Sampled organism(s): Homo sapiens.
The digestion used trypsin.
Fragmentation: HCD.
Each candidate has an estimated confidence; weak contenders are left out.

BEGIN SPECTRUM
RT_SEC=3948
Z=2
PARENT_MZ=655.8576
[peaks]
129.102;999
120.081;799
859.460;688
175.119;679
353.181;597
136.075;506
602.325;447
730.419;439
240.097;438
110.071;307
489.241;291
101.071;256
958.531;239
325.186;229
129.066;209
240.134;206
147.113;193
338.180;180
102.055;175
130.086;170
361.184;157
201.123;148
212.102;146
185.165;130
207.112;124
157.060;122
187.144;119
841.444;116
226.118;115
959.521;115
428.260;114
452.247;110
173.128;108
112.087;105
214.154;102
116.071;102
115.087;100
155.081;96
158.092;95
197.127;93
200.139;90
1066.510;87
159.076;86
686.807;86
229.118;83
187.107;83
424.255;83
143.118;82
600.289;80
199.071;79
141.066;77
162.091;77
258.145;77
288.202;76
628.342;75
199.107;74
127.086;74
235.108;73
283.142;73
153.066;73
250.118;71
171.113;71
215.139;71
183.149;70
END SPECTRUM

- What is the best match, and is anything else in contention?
  (-17.03)-QQLVEKLQGER
Probability correct: 99%

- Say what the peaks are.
  859.460 (y(7)), 175.119 (y(1)), 353.181 (b(3)), 602.325 (y(5)), 730.419 (y(6)), 240.097 (b(2)), 489.241 (y(4)), 101.071 (imm(Q)), 958.531 (y(8)), 325.186 (a(3)), 102.055 (imm(E)), 361.184 (y(3)), 212.102 (a(2)), 841.444 (y(7)-H2O), 452.247 (b(4)), 112.087 (imm(R-NH3)), 158.092 (y(1)-NH3), 424.255 (a(4))

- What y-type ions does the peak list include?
  y1, y3, y4, y5, y6, y7 and y8.

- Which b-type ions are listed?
  b2, b3 and b4.

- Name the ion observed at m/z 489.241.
  The peak at m/z 489.241 is the ion y(4), which here means the last 4 residues (QGER), charge 1+.

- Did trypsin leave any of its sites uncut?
  1, located after K6.